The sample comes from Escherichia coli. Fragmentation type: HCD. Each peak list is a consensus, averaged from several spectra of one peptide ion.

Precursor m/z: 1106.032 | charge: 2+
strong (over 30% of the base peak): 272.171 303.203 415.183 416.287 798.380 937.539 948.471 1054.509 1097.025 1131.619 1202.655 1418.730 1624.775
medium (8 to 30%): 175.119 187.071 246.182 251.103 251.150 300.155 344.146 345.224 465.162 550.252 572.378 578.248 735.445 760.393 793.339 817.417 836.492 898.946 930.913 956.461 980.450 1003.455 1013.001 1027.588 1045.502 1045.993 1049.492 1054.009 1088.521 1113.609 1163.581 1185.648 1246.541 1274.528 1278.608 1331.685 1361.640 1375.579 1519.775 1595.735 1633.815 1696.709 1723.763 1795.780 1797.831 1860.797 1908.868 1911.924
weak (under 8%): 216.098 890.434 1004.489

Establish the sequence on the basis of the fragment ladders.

Given a precursor m/z of 1106.032 and a charge of 2+, the neutral mass equals 2210.049 Da.

The y series goes from the C-terminus, and its starting value is water plus a proton (19.018):
y2 246.182: +227.164 = a gap that may be K + V (this step gives no order)
y3 303.203: +57.021 = G
y4 416.287: +113.084 = L/I
y ion 572.378: +156.091 = a gap that may be R, or G + V (this step gives no order)
y ion 735.445: +163.067 = Y
y ion 836.492: +101.047 = T
y ion 937.539: +101.047 = T
y ion 1131.619: +194.080 = a gap that may be G + H (this step gives no order)
y ion 1202.655: +71.036 = A
y ion 1331.685: +129.030 = E
y ion 1418.730: +87.045 = S
y ion 1519.775: +101.045 = T
y ion 1633.815: +114.040 = N
y ion 1911.924: +278.109 = a gap that may be D + Y, or F + M (this step gives no order)
MH+ - last y ion: 299.13 = residues left unassigned

b series, read from the N-terminus, starting from a proton (1.007):
b ion 187.071: +186.064 = a gap that may be W, or A + D, or E + G (this step gives no order)
b ion 300.155: +113.084 = L/I
b ion 415.183: +115.028 = D
b ion 578.248: +163.065 = Y
b ion 793.339: +215.091 = a gap that may be N + T, or Q + S (this step gives no order)
b ion 1274.528: +481.189 = residues left unassigned
b ion 1375.579: +101.051 = T
b ion 1696.709: +321.130 = residues left unassigned
b ion 1795.780: +99.071 = V
b ion 1908.868: +113.088 = L/I
Delta (MH+ - H2O - last b): 284.18 = a gap that may be K + R, or Q + R (this step gives no order)

Between the cleavages of b 1696.709 and y 572.378, by the precursor mass: 57.02 = G

The steps fix [186.064]LDYNTSEA[194.080]TTYGVLG[227.164], where a mass stands for residues that they leave open. L stands for leucine or isoleucine, which have the same mass.

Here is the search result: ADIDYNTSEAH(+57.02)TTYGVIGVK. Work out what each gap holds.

The gap of 186.064 is AD, calculated 186.064.
The gap of 194.080 is H(+57.02), calculated 194.080.
The gap of 227.164 is VK, calculated 227.163.
Calculated mass 2210.049 Da; observed 2210.049 Da.

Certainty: near certain
Fragment ions: 187.071 (b2+), 216.098 (internal-NT), 246.182 (y2+), 300.155 (b3+), 303.203 (y3+), 344.146 (internal-DID), 415.183 (b4+), 416.287 (y4+), 550.252 (a5+), 572.378 (y6+), 578.248 (b5+), 735.445 (y7+), 760.393 (y14++), 793.339 (b7+), 817.417 (y15++), 836.492 (y8+), 890.434 (y16-NH3++), 898.946 (y16++), 937.539 (y9+), 956.461 (y17++), 1004.489 (y18-NH3++), 1013.001 (y18++), 1097.025 (precursor-H2O++), 1113.609 (y10-H2O+), 1131.619 (y10+), 1202.655 (y11+), 1246.541 (a11+), 1274.528 (b11+), 1331.685 (y12+), 1375.579 (b12+), 1418.730 (y13+), 1519.775 (y14+), 1633.815 (y15+), 1696.709 (b15+), 1795.780 (b16+), 1908.868 (b17+), 1911.924 (y17+)